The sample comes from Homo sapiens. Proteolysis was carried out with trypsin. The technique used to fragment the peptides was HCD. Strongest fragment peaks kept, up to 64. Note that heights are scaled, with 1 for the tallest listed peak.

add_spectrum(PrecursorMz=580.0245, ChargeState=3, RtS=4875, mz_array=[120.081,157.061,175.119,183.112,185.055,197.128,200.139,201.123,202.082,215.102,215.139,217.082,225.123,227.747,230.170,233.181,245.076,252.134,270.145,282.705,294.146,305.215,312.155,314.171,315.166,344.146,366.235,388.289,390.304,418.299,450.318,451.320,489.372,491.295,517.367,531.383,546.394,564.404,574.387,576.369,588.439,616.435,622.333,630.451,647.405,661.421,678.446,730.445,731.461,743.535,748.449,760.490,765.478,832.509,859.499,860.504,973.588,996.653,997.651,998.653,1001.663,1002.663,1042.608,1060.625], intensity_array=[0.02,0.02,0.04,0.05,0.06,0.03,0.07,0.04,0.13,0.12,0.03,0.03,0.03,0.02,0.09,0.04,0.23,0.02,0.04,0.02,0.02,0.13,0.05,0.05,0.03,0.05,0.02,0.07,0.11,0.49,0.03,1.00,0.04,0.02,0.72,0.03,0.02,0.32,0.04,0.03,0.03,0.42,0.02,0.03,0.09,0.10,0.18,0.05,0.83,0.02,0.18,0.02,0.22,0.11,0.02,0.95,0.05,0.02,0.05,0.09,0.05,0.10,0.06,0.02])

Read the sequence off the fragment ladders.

The neutral mass is 1737.052 Da for the 3+ precursor at m/z 580.0245.

y ions: C-terminus first, starting mass water plus a proton (19.018):
y1 451.320: +432.302 = K(+304.21)
y2 564.404: +113.084 = L/I
y3 678.446: +114.042 = N
y4 765.478: +87.032 = S
Delta mass, final y ion to intact peptide (MH+): 972.58 = a stretch that the mass alone does not identify

From a start of one proton (1.007), the b ions read from the N-terminal end:
b1 418.299: +417.292 = L/I with the terminal +304.21
b2 517.367: +99.068 = V
b3 616.435: +99.068 = V
b4 731.461: +115.026 = D
b5 860.504: +129.043 = E
b6 973.588: +113.084 = L/I
b7 1060.625: +87.037 = S
MH+ minus water minus the last b ion: 659.42 = a stretch that the mass alone does not identify

It matches (+304.21)-IVVDELSNLK(+304.21), which is 1737.053 Da by calculation. The mass differences alone cannot distinguish L from I.

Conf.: 0.99
Explained peaks:
183.112	int. LS-H2O
201.123	int. LS
202.082	int. SN
215.102	int. VD
217.082	int. DE-CO
245.076	int. DE
282.705	y(2)^2
305.215	intact tag
314.171	int. VVD
315.166	int. LSN
344.146	int. VDE
390.304	a(1)
418.299	b(1)
451.320	y(1)
489.372	a(2)
517.367	b(2)
546.394	y(2)-H2O
564.404	y(2)
588.439	a(3)
616.435	b(3)
661.421	y(3)-NH3
678.446	y(3)
731.461	b(4)
748.449	y(4)-NH3
765.478	y(4)
832.509	a(5)
860.504	b(5)
973.588	b(6)
1042.608	b(7)-H2O
1060.625	b(7)